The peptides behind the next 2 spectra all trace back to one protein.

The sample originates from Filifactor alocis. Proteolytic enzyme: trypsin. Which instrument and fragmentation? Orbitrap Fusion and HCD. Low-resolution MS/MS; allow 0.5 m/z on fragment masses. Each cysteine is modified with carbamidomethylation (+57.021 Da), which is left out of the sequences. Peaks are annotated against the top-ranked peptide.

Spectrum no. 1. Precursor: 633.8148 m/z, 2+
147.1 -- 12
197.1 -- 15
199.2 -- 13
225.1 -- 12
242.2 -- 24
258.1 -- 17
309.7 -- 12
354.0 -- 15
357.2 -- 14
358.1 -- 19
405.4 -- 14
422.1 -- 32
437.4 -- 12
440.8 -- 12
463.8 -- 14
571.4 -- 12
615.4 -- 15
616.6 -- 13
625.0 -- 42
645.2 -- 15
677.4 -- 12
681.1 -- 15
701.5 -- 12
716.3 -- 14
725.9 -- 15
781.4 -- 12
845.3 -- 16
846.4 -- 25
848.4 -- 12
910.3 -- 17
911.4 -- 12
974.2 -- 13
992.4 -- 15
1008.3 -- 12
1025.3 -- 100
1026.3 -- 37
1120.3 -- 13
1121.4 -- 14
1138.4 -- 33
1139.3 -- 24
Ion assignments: y1 147.1; y3 422.1; y6 781.4; y7 910.3; y8 1025.3; y9 1138.4; b2 242.2; b3 357.2; b6 716.3; b7 845.3; b8 992.4; b9 1120.3; y2-NH3 258.1; y8-NH3 1008.3; y9-NH3 1121.4; b2-NH3 225.1; p-H2O++ 625.0; y7 13C 911.4; y8 13C 1026.3; y9 13C 1139.3
Candidate: KLDETEEFQK, confident

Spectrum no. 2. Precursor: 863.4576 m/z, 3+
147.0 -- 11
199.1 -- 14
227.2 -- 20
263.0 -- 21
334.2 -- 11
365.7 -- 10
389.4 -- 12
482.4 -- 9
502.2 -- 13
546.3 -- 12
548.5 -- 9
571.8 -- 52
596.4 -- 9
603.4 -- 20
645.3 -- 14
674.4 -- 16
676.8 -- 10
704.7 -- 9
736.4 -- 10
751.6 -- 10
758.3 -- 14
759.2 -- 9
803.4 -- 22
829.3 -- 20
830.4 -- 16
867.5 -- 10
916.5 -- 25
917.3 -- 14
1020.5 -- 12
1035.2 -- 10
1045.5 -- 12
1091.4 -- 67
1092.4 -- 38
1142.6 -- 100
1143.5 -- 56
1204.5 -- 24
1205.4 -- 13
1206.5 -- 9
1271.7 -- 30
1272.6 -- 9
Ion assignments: y1 147.0; y4 502.2; y5 603.4; y6 674.4; y7 803.4; y8 916.5; y9 1045.5; y10 1142.6; y10++ 571.8; y11 1271.7; b5 645.3; b6 758.3; b7 829.3; b9 1091.4; b9++ 546.3; b10 1204.5; b18-H2O++ 1035.2; y3 or b3 389.4; b9 13C 1092.4; y10 13C 1143.5; b10 13C 1205.4; y11 13C 1272.6
Candidate: YPQQQIAFDLIEPEIEATLLEK, confident

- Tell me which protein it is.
  PPIC-type PPIASE domain protein (HMPREF0389_01256, D6GT19).

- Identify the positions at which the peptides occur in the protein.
  KLDETEEFQK (60-69), YPQQQIAFDLIEPEIEATLLEK (203-224).

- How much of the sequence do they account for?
  13% of the sequence (32 out of 247 residues).